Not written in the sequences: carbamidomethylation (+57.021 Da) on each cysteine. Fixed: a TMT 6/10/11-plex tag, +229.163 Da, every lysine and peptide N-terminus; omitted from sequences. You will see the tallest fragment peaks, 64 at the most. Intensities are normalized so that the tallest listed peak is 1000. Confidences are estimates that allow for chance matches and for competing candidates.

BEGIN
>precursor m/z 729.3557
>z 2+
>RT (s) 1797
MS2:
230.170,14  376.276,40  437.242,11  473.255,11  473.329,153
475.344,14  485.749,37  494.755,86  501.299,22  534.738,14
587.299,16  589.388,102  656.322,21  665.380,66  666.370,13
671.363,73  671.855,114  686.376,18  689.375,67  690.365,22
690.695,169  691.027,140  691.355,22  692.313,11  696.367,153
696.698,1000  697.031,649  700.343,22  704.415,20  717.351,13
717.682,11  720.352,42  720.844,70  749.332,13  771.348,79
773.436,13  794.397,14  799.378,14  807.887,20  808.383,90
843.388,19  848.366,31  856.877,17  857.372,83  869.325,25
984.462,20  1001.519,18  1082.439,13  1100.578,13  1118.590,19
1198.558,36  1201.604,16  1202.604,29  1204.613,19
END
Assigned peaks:
376.276: y(1)
475.344: y(2)
589.388: y(3)
704.415: y(4)
473.255: b(2)
587.299: b(3)
869.325: b(5)
1082.439: b(7)
773.436: y(5)-98
1001.519: y(7)-98
656.322: b(4)-98
771.348: b(5)-98
984.462: b(7)-98
720.352: p-18(2+)
720.844: p-17(2+)
230.170: cleaved tag
Ranked matches:
1. ENNS(+79.97)DNVK (confidence 0.90)
Molecular formula: C51[13C]8H99N14[15N]2O24P
Monoisotopic mass: 1456.6965 Da
Matched intensity: 14%
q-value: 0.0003
Stretches of unproven order: E1-N2

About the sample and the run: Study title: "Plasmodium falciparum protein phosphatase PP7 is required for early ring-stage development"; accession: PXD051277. The sample under study is from Plasmodium falciparum 3D7. Conditions of this sample: strain: 3D7 DiCre PP7-HA:loxP; material: schizonts (saponin-lysed parasite pellet); medium: RPMI 1640 with Albumax II in human erythrocytes; extract: SMOAC phosphopeptide enrichment, basic reversed-phase fractionation; tmt channels: vehicle (DMSO) vs rapamycin-induced PP7 disruption, 5 each; fraction: fraction 4. Proteins were proteolysed with trypsin. Instrument and fragmentation method: Orbitrap Eclipse, CID.